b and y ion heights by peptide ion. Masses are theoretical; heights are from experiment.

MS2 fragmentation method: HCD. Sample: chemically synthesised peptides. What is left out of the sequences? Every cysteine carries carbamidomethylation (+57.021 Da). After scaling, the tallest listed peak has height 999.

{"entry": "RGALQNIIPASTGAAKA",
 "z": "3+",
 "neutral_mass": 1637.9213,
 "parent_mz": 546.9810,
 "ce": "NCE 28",
 "mass": [263.658, 320.680, 377.222, 387.211, 398.251, 417.246, 433.764, 443.753, 518.293, 526.310, 605.325, 640.353, 676.362, 753.437, 773.415, 866.521, 886.499],
 "ab": [60, 250, 290, 410, 50, 20, 30, 40, 20, 90, 60, 529, 30, 519, 999, 150, 80],
 "annotation": ["b5²⁺", "b6²⁺", "b7²⁺", "y9²⁺", "b4", "y5", "b8²⁺", "y10²⁺", "y6", "b5", "y7", "b6", "y8", "b7", "y9", "b8", "y10"]}

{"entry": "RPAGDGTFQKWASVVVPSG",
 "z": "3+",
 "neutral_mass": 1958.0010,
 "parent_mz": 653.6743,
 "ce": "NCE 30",
 "mass": [163.071, 254.161, 260.124, 359.193, 497.247, 529.773, 622.812, 655.316, 658.331, 701.847, 715.398, 751.381, 800.915, 802.384, 850.449, 930.443, 1058.538, 1157.631, 1244.617, 1315.654],
 "ab": [30, 20, 999, 50, 50, 20, 40, 30, 100, 50, 20, 180, 190, 60, 110, 130, 30, 20, 20, 20],
 "annotation": ["y2", "b2", "y3", "y4", "b5", "b10²⁺", "b11²⁺", "b7", "b12²⁺", "b13²⁺", "y8", "b14²⁺", "b15²⁺", "b8", "b16²⁺", "b9", "b10", "y11", "b11", "b12"]}

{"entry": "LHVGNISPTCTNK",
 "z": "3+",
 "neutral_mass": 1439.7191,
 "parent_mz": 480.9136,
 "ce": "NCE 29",
 "mass": [147.113, 251.150, 261.156, 317.687, 350.219, 360.671, 361.203, 362.203, 404.187, 407.240, 521.283, 522.234, 623.282, 634.367, 720.334, 807.367],
 "ab": [10, 150, 30, 20, 60, 310, 100, 40, 50, 20, 450, 60, 130, 569, 999, 90],
 "annotation": ["y1", "b2", "y2", "b6²⁺", "b3", "y6²⁺", "b7²⁺", "y3", "y7²⁺", "b4", "b5", "y4", "y5", "b6", "y6", "y7"]}

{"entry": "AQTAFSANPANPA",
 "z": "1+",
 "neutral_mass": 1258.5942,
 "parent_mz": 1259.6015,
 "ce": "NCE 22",
 "mass": [301.151, 372.188, 469.241, 519.256, 583.283, 606.288, 654.321, 677.325, 741.353, 791.368, 888.421, 959.458, 1060.506, 1073.501, 1170.554],
 "ab": [20, 20, 360, 70, 230, 30, 40, 90, 90, 480, 110, 220, 40, 999, 50],
 "annotation": ["y3", "y4", "y5", "b5", "y6", "b6", "y7", "b7", "y8", "b8", "y9", "y10", "y11", "b11", "b12"]}